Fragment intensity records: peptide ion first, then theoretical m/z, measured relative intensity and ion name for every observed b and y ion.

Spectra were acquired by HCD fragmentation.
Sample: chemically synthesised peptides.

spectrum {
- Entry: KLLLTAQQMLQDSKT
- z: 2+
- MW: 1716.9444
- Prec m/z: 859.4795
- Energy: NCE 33
[120.066, 38%] <y1+>
[242.186, 69%] <b2+>
[248.160, 85%] <y2+>
[335.193, 85%] <y3+>
[355.270, 100%] <b3+>
[448.782, 15%] <b8++>
[450.219, 77%] <y4+>
[468.354, 100%] <b4+>
[569.402, 38%] <b5+>
[578.278, 77%] <y5+>
[640.439, 38%] <b6+>
[691.362, 69%] <y6+>
[768.498, 31%] <b7+>
[799.950, 23%] <b14++>
[822.403, 54%] <y7+>
[896.556, 46%] <b8+>
[950.461, 31%] <y8+>
[1027.597, 54%] <b9+>
[1078.520, 38%] <y9+>
[1140.681, 46%] <b10+>
[1149.557, 77%] <y10+>
[1250.604, 100%] <y11+>
[1363.689, 38%] <y12+>
[1383.766, 31%] <b12+>
[1476.773, 38%] <y13+>
}

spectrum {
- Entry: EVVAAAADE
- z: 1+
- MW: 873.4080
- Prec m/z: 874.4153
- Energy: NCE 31
[148.060, 14%] <y1+>
[229.118, 69%] <b2+>
[263.087, 40%] <y2+>
[328.187, 79%] <b3+>
[334.124, 22%] <y3+>
[399.224, 80%] <b4+>
[405.162, 17%] <y4+>
[470.261, 100%] <b5+>
[476.199, 18%] <y5+>
[541.298, 65%] <b6+>
[547.236, 7%] <y6+>
[612.335, 11%] <b7+>
[727.362, 12%] <b8+>
}

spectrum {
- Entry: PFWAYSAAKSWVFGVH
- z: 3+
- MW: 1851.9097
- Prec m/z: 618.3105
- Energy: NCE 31
[156.077, 100%] <y1+>
[245.128, 50%] <b2+>
[255.145, 7%] <y2+>
[312.167, 15%] <y3+>
[431.208, 15%] <b3+>
[459.235, 25%] <y4+>
[480.259, 5%] <y8++>
[502.245, 16%] <b4+>
[515.777, 3%] <y9++>
[551.296, 4%] <y10++>
[555.274, 2%] <b10++>
[558.303, 12%] <y5+>
[594.812, 10%] <y11++>
[665.308, 4%] <b5+>
[676.343, 22%] <y12++>
[711.862, 23%] <y13++>
[744.383, 9%] <y6+>
[752.340, 3%] <b6+>
[804.902, 35%] <y14++>
[823.377, 2%] <b7+>
[831.415, 20%] <y7+>
[878.436, 13%] <y15++>
[894.414, 4%] <b8+>
[959.510, 7%] <y8+>
[1030.547, 6%] <y9+>
[1101.584, 4%] <y10+>
[1188.616, 6%] <y11+>
[1351.679, 4%] <y12+>
[1422.716, 2%] <y13+>
}

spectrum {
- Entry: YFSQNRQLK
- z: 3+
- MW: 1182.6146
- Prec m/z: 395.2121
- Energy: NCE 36
[147.113, 84%] <y1+>
[260.197, 13%] <y2+>
[393.733, 11%] <y6++>
[437.249, 82%] <y7++>
[510.783, 13%] <y8++>
[544.357, 13%] <y4+>
[658.399, 100%] <y5+>
[786.458, 59%] <y6+>
[873.490, 96%] <y7+>
}

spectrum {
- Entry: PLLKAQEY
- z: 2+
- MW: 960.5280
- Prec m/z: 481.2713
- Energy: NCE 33
[182.081, 90%] <y1+>
[211.144, 96%] <b2+>
[311.124, 15%] <y2+>
[324.228, 35%] <b3+>
[326.213, 6%] <b6++>
[390.734, 10%] <b7++>
[439.182, 10%] <y3+>
[452.323, 11%] <b4+>
[510.219, 9%] <y4+>
[523.360, 14%] <b5+>
[638.314, 53%] <y5+>
[651.419, 21%] <b6+>
[751.398, 100%] <y6+>
[780.461, 18%] <b7+>
[864.483, 52%] <y7+>
}

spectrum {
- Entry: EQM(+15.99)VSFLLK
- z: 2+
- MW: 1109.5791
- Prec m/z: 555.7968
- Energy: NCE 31
[147.113, 36%] <y1+>
[258.108, 12%] <b2+>
[260.197, 40%] <y2+>
[373.281, 20%] <y3+>
[405.144, 4%] <b3+>
[427.246, 9%] <y7++>
[491.276, 1%] <y8++>
[520.349, 23%] <y4+>
[607.381, 100%] <y5+>
[706.450, 48%] <y6+>
[853.485, 32%] <y7+>
}

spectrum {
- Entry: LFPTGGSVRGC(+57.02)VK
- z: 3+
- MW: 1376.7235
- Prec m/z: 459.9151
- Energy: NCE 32
[147.113, 14%] <y1+>
[246.181, 1%] <y2+>
[261.160, 13%] <b2+>
[431.732, 3%] <y8++>
[460.243, 53%] <y9++>
[463.233, 4%] <y4+>
[510.766, 86%] <y10++>
[559.293, 100%] <y11++>
[619.334, 3%] <y5+>
[632.827, 3%] <y12++>
[718.403, 1%] <y6+>
[805.435, 2%] <y7+>
[862.456, 5%] <y8+>
[919.478, 42%] <y9+>
[1020.526, 34%] <y10+>
}

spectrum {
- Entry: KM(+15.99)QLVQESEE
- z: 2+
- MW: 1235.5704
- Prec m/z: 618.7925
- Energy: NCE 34
[148.060, 100%] <y1+>
[276.138, 10%] <b2+>
[277.103, 22%] <y2+>
[308.678, 5%] <b5++>
[364.135, 10%] <y3+>
[372.707, 6%] <b6++>
[404.196, 10%] <b3+>
[437.229, 6%] <b7++>
[480.745, 8%] <b8++>
[493.178, 4%] <y4+>
[517.280, 27%] <b4+>
[545.266, 5%] <b9++>
[616.349, 58%] <b5+>
[621.236, 5%] <y5+>
[744.407, 19%] <b6+>
[873.450, 15%] <b7+>
[960.482, 27%] <b8+>
[961.447, 10%] <y8+>
[1089.525, 25%] <b9+>
}

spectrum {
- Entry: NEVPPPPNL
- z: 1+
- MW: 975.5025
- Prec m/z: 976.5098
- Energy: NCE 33
[244.093, 6%] <b2+>
[246.145, 2%] <y2+>
[343.161, 3%] <b3+>
[343.198, 16%] <y3+>
[440.250, 89%] <y4+>
[537.303, 56%] <y5+>
[634.356, 100%] <y6+>
}

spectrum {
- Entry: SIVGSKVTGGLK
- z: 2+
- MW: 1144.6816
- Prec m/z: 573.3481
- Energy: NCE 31
[147.113, 14%] <y1+>
[201.123, 57%] <b2+>
[260.197, 3%] <y2+>
[300.192, 6%] <b3+>
[317.218, 1%] <y3+>
[351.729, 1%] <y7++>
[357.213, 2%] <b4+>
[374.240, 6%] <y4+>
[395.245, 4%] <y8++>
[423.756, 22%] <y9++>
[444.245, 1%] <b5+>
[473.290, 100%] <y10++>
[475.287, 14%] <y5+>
[529.832, 7%] <y11++>
[572.340, 3%] <b6+>
[574.356, 17%] <y6+>
[671.409, 3%] <b7+>
[702.451, 9%] <y7+>
[772.456, 2%] <b8+>
[789.483, 13%] <y8+>
[829.478, 2%] <b9+>
[846.504, 70%] <y9+>
[886.499, 3%] <b10+>
[945.573, 58%] <y10+>
[999.583, 3%] <b11+>
}

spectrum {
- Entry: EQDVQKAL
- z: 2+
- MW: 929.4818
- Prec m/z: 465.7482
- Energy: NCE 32
[132.102, 70%] <y1+>
[203.139, 32%] <y2+>
[258.108, 17%] <b2+>
[279.684, 6%] <y5++>
[331.234, 100%] <y3+>
[373.135, 11%] <b3+>
[459.293, 50%] <y4+>
[472.204, 3%] <b4+>
[558.361, 20%] <y5+>
[600.262, 3%] <b5+>
[673.388, 56%] <y6+>
[799.394, 11%] <b7+>
}

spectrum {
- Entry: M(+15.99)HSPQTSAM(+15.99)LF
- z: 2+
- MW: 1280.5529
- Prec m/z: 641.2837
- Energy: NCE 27
[166.086, 50%] <y1+>
[279.170, 50%] <y2+>
[285.102, 17%] <b2+>
[372.134, 17%] <b3+>
[426.206, 17%] <y3+>
[428.685, 25%] <b8++>
[502.202, 67%] <b9++>
[567.766, 42%] <y10++>
[597.245, 17%] <b5+>
[698.293, 17%] <b6+>
[785.325, 8%] <b7+>
[856.362, 50%] <b8+>
[1003.397, 100%] <b9+>
[1116.481, 17%] <b10+>
}

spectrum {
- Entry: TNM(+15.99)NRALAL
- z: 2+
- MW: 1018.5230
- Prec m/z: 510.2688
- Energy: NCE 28
[132.102, 60%] <y1+>
[203.139, 100%] <y2+>
[216.098, 32%] <b2+>
[316.223, 4%] <y3+>
[317.142, 11%] <b5++>
[352.661, 51%] <b6++>
[363.133, 5%] <b3+>
[402.723, 2%] <y7++>
[409.203, 52%] <b7++>
[444.721, 37%] <b8++>
[459.745, 9%] <y8++>
[543.361, 6%] <y5+>
[633.277, 11%] <b5+>
[657.404, 32%] <y6+>
[704.314, 56%] <b6+>
[804.440, 62%] <y7+>
[817.398, 95%] <b7+>
[888.436, 49%] <b8+>
[918.483, 8%] <y8+>
}